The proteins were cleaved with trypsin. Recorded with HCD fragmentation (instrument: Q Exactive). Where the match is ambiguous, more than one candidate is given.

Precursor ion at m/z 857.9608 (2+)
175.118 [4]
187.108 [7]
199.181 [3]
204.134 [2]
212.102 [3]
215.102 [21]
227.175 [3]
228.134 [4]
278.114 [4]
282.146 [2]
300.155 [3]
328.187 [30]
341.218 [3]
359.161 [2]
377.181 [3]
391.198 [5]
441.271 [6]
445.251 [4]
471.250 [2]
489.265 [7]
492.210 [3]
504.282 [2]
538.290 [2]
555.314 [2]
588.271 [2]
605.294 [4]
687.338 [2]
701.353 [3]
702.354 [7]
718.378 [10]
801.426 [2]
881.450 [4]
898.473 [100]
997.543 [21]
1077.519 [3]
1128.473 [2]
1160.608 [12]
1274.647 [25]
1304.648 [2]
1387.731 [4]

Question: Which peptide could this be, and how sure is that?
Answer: DVLINYVPVGAEQAAR [0.99]

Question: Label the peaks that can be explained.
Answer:
175.12	y1+
187.11	a2+
199.18	int LI-CO
215.10	b2+
227.18	int LI
228.13	int IN
278.11	int NY
328.19	b3+
341.22	int LIN
377.18	int NYV
391.20	int INY
441.27	b4+
445.25	y4+
504.28	int LINY
538.29	b5-NH3+
555.31	b5+
701.35	b6-NH3+
702.35	y7+
718.38	b6+
801.43	y8+
881.45	y9-NH3+
898.47	y9+
997.54	y10+
1160.61	y11+
1274.65	y12+
1387.73	y13+

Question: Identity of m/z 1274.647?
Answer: The signal at m/z 1274.647 is annotated y12+: the last 12 residues (NYVPVGAEQAAR), charge 1+.

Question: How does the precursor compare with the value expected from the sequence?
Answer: +1.2 ppm, based on a calculated m/z of 857.9598.

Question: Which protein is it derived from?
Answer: Myo-inositol-1-phosphate synthase GAPDH-like domain-containing protein (aq_1763, O67641), residues 133 to 148.

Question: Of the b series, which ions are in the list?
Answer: b2, b3, b4, b5 and b6.